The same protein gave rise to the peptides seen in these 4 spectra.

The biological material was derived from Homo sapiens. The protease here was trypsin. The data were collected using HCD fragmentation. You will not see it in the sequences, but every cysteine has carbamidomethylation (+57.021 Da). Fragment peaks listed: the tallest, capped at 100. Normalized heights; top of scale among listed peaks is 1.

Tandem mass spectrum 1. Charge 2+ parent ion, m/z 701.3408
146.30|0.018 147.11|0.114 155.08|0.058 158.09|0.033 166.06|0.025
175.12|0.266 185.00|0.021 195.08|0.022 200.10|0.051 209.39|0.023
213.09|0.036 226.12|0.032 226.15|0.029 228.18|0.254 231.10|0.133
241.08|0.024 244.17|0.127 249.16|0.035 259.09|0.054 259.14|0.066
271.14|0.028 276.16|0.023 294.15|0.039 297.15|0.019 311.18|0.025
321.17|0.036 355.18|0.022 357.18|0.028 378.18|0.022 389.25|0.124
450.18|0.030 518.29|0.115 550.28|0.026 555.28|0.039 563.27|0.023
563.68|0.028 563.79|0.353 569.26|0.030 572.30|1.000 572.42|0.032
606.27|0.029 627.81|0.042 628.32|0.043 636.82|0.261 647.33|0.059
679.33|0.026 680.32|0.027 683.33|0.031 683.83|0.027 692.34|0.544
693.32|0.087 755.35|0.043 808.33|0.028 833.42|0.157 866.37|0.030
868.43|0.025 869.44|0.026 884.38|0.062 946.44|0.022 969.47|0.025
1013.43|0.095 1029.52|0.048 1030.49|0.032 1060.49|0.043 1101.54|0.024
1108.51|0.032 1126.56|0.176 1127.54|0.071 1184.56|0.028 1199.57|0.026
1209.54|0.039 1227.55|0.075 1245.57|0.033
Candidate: EEPGRWEELTR (prob. 99%)
Assignments: 155.08 [PG internal]; 158.09 [y1-NH3]; 175.12 [y1]; 231.10 [a2]; 241.08 [b2-H2O]; 259.09 [b2]; 259.14 [y2-NH3]; 276.16 [y2]; 311.18 [PGR internal]; 378.18 [b6 2+]; 389.25 [y3]; 518.29 [y4]; 563.79 [y9-NH3 2+]; 569.26 [b5]; 572.30 [y9 2+]; 627.81 [y10-H2O 2+]; 628.32 [y10-NH3 2+]; 636.82 [y10 2+]; 647.33 [y5]; 692.34 [parent-H2O 2+]; 755.35 [b6]; 833.42 [y6]; 866.37 [b7-H2O]; 884.38 [b7]; 1013.43 [b8]; 1029.52 [y8-NH3]; 1108.51 [b9-H2O]; 1126.56 [y9-NH3]; 1199.57 [a10]; 1209.54 [b10-H2O]; 1227.55 [b10]

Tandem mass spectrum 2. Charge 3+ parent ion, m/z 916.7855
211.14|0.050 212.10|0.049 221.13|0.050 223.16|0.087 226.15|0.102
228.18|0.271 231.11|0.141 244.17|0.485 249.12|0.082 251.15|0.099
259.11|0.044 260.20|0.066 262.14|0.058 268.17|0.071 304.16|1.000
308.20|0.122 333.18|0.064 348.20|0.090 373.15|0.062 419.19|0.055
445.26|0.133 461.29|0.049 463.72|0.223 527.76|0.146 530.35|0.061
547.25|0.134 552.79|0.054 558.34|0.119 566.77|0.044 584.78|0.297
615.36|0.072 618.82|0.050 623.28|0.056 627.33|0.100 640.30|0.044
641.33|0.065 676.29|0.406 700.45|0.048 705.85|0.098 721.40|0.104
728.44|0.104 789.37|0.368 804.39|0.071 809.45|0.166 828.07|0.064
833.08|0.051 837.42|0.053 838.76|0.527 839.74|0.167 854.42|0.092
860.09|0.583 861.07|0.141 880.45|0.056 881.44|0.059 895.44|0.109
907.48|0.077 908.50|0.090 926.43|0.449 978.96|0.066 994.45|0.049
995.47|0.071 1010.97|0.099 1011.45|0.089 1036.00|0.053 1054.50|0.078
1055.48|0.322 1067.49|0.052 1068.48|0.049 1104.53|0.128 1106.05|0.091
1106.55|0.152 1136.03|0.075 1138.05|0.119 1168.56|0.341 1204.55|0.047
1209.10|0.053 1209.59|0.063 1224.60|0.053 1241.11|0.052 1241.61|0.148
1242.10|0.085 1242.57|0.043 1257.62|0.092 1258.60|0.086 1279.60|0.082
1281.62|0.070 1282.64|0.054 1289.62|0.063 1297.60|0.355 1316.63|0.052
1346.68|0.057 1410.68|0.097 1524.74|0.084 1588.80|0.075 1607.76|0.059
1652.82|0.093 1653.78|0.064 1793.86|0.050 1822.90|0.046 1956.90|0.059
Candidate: GLPPLHIYWM(+15.99)NIELEHIEQDER (prob. 99%)
Assignments: 211.14 [LP internal]; 223.16 [LH-CO internal]; 251.15 [LH internal]; 268.17 [b3]; 304.16 [y2]; 308.20 [LPP internal]; 348.20 [PLH internal]; 419.19 [y3]; 445.26 [PPLH internal]; 461.29 [PLHI internal]; 463.72 [y7 2+]; 547.25 [y4]; 558.34 [PPLHI internal]; 584.78 [y9 2+]; 615.36 [b6]; 640.30 [y10-H2O 2+]; 676.29 [y5]; 700.45 [a7]; 705.85 [y11 2+]; 721.40 [PPLHIY internal]; 728.44 [b7]; 789.37 [y6]; 860.09 [y20 3+]; 926.43 [y7]; 978.96 [y15-CH4SO 2+]; 1010.97 [y15 2+]; 1055.48 [y8]; 1067.49 [y16 2+]; 1136.03 [y17 2+]; 1168.56 [y9]; 1209.10 [y19-CH4SO 2+]; 1241.11 [y19 2+]; 1241.61 [y19 2+ isotope]; 1257.62 [y20-CH4SO 2+]; 1279.60 [y10-H2O]; 1289.62 [y20 2+]; 1297.60 [y10]; 1410.68 [y11]; 1524.74 [y12]; 1607.76 [y13-CH4SO]; 1793.86 [y14-CH4SO]; 1822.90 [b15]; 1956.90 [y15-CH4SO]

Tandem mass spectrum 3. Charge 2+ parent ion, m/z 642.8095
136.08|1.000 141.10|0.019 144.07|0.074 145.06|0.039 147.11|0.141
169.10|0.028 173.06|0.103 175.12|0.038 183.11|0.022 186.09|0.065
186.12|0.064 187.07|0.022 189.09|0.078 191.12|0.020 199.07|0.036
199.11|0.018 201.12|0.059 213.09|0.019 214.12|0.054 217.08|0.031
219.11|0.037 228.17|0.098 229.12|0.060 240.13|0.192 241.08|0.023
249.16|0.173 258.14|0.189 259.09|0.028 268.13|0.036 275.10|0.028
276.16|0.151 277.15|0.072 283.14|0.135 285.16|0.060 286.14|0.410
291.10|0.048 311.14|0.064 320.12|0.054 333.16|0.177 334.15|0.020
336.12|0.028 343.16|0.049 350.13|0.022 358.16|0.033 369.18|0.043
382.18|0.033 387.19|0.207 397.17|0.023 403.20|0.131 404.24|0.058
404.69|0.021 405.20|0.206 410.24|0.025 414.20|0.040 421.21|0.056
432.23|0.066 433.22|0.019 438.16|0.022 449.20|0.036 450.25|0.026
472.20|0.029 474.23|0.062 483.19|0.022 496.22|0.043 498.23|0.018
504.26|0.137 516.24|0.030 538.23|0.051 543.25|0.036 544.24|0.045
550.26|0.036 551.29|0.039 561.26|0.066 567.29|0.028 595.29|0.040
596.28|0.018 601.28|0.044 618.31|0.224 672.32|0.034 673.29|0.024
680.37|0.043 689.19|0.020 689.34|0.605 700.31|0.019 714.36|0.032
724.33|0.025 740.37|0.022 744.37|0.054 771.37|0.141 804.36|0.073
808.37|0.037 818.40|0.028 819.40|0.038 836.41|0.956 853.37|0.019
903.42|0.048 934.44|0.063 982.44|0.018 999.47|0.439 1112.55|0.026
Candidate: GDLYFANVEEK (prob. 99%)
Assignments: 136.08 [imm Y]; 145.06 [a2]; 147.11 [y1]; 173.06 [b2]; 186.09 [AN internal]; 186.12 [NV-CO internal]; 191.12 [FA-CO internal]; 201.12 [DL-CO internal]; 214.12 [NV internal]; 219.11 [FA internal]; 229.12 [DL internal]; 241.08 [EE-H2O internal]; 249.16 [LY-CO internal]; 258.14 [a3]; 259.09 [EE internal]; 268.13 [b3-H2O]; 276.16 [y2]; 277.15 [LY internal]; 283.14 [YF-CO internal]; 285.16 [ANV internal]; 286.14 [b3]; 311.14 [YF internal]; 333.16 [FAN internal]; 343.16 [NVE internal]; 382.18 [YFA internal]; 387.19 [y3-H2O]; 405.20 [y3]; 414.20 [ANVE internal]; 421.21 [a4]; 432.23 [FANV internal]; 449.20 [b4]; 472.20 [NVEE internal]; 496.22 [YFAN internal]; 504.26 [y4]; 601.28 [y5-NH3]; 618.31 [y5]; 672.32 [y6-NH3]; 689.34 [y6]; 818.40 [y7-H2O]; 836.41 [y7]; 999.47 [y8]; 1112.55 [y9]
Likely also present: EGYYGYTGAFR/2 at m/z 642.29, with 175.12 [y1]; 187.07 [b2]; 350.13 [b3]; 450.25 [y4]; 771.37 [y7]; 934.44 [y8]

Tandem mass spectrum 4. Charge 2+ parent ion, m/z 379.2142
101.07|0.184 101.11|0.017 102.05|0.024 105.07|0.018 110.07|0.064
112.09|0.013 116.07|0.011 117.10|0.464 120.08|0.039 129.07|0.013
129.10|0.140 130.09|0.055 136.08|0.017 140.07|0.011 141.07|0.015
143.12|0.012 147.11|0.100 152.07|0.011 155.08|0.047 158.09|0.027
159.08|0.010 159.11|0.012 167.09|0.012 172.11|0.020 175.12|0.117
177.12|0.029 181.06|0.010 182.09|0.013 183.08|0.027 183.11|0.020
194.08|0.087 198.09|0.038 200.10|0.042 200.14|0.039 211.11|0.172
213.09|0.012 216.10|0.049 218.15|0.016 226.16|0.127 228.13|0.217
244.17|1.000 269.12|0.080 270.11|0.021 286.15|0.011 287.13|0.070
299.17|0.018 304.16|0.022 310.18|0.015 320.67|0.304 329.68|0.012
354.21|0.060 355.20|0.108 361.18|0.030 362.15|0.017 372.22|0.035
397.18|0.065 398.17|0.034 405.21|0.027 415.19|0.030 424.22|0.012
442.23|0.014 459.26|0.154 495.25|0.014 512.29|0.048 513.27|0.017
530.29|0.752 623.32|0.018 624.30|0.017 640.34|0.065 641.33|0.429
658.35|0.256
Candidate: VQASQPK (prob. 99%)
Assignments: 101.07 [imm Q]; 101.11 [imm K]; 129.10 [y1-H2O]; 130.09 [y1-NH3]; 141.07 [AS-H2O internal]; 147.11 [y1]; 159.08 [AS internal]; 172.11 [QA-CO internal]; 198.09 [SQ-H2O internal]; 200.10 [QA internal]; 200.14 [a2]; 211.11 [b2-NH3]; 216.10 [SQ internal]; 226.16 [y2-H2O]; 228.13 [b2]; 244.17 [y2]; 269.12 [QAS-H2O internal]; 287.13 [QAS internal]; 299.17 [b3]; 320.67 [y6-H2O 2+]; 329.68 [y6 2+]; 354.21 [y3-H2O]; 355.20 [y3-NH3]; 372.22 [y3]; 415.19 [QASQ internal]; 442.23 [y4-NH3]; 459.26 [y4]; 512.29 [y5-H2O]; 530.29 [y5]; 640.34 [y6-H2O]; 641.33 [y6-NH3]; 658.35 [y6]

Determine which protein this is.
Neural cell adhesion molecule L1-like protein (CHL1, O00533).

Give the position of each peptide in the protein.
GLPPLHIYWMNIELEHIEQDER (158-179), GDLYFANVEEK (186-196), EEPGRWEELTR (654-664), VQASQPK (720-726).

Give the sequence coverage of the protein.
51 of the 1208 residues, or 4%.